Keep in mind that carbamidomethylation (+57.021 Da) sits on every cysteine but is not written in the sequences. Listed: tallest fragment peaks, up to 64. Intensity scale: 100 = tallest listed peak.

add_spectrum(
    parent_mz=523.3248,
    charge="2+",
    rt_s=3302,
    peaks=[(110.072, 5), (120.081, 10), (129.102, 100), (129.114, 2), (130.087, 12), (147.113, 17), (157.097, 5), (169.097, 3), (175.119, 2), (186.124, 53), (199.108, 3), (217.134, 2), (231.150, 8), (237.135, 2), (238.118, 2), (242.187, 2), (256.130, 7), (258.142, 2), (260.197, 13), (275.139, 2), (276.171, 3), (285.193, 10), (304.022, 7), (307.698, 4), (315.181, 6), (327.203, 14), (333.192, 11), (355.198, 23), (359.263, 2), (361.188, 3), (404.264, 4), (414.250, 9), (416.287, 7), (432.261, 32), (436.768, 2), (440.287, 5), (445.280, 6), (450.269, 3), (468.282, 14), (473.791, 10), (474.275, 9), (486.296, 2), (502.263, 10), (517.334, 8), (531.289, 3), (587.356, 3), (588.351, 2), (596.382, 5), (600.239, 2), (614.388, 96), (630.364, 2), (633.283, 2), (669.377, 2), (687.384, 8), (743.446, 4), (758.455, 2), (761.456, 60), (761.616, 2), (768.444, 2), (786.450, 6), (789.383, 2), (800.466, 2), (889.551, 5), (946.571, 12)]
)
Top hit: VGKFPTGVLK
Probability: 0.99
Other possibilities: none
Modifications: none; Share of listed intensity explained: 86%; Bond coverage: 9 of 9; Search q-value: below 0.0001; Organism: Helicobacter cinaedi; Neutral mass: 1044.635 Da
Marked peaks: 129.102 = a2 | 614.388 = y6 | 761.456 = y7 | 186.124 = GK internal | 432.261 = b4 | 355.198 = PTGV internal | 147.113 = y1 | 468.282 = PTGVL internal | 260.197 = y2 | 946.571 = y9 | 130.087 = y1-NH3 | 333.192 = GKF internal | 473.791 = y9^2+ | 285.193 = b3 | 120.081 = immonium F | 414.250 = b4-H2O | 474.275 = KFPT internal | 517.334 = y5 | 687.384 = b7 | 416.287 = y4 | 256.130 = PTG internal | 786.450 = b8 | 445.280 = y8^2+ | 596.382 = y6-H2O | 157.097 = b2 | 889.551 = y8 | 404.264 = a4 | 743.446 = y7-H2O | 307.698 = y6^2+ | 276.171 = KF internal | 450.269 = b9^2+ | 199.108 = PT internal | 242.187 = y2-H2O | 238.118 = PTG-H2O internal | 436.768 = y8-NH3^2+ | 359.263 = y3 | 669.377 = b7-H2O | 768.444 = b8-H2O | 758.455 = a8 | 630.364 = b6

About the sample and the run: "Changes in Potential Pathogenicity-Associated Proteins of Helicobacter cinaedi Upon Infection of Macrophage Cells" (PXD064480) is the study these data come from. Species: Helicobacter cinaedi CCUG 18818 = ATCC BAA-847. The sample was digested using trypsin. Acquired on Q Exactive HF.